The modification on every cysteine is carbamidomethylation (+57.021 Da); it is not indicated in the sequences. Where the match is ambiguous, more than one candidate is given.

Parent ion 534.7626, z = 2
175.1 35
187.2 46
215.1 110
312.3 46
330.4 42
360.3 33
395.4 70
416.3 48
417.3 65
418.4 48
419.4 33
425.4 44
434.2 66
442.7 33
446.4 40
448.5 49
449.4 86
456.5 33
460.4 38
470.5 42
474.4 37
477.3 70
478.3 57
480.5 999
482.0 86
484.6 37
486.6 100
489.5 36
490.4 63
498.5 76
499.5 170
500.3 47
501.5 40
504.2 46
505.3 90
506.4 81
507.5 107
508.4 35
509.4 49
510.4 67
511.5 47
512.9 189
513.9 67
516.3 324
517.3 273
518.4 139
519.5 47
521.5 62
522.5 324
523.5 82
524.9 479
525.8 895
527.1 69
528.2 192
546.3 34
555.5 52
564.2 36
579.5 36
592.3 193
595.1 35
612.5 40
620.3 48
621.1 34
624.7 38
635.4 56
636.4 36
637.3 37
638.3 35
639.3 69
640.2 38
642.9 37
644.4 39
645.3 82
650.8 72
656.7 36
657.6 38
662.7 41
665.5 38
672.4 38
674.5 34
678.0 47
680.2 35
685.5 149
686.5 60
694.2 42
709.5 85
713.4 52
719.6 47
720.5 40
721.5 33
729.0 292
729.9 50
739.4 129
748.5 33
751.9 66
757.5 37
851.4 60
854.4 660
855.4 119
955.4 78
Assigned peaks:
| m/z | ion |
|---|---|
| 434.2 | y(4) |
| 505.3 | y(5) +A |
| 592.3 | y(6) +S |
| 739.4 | y(7) +F |
| 854.4 | y(8) +D |
| 955.4 | y(9) +T |
| 215.1 | b(2) +LT |
| 477.3 | b(4) +DF |
| 564.2 | b(5) +S |
| 851.4 | b(8) +ATD |
| 312.3 | b(3)-H2O |
| 546.3 | b(5)-H2O |
| 187.2 | a(2) |
| 525.8 | prec-H2O++ |
| 855.4 | y(8) M+1 |
Rank 1: LTDFSATDAK
Confidence: 0.99
Other candidates: none close
PTMs: none; Precursor error: -2.7 ppm; Matched intensity: 27%; Cleavages seen: 7 of 9; Residues whose order the peaks leave open: T7-D8, A9-K10

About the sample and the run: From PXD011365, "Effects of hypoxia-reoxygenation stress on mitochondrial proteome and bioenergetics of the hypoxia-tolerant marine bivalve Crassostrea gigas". The sample under study is from Magallana gigas. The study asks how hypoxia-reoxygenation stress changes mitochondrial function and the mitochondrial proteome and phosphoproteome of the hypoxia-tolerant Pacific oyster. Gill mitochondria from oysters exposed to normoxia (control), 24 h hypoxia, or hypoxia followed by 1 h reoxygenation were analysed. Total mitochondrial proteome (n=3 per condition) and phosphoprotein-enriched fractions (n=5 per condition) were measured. Conditions of this sample: material: gill mitochondria; extract: phosphoprotein-enriched mitochondrial proteins. Proteins were cut into peptides with trypsin. Fragment masses are of low resolution, good to about 0.5 m/z.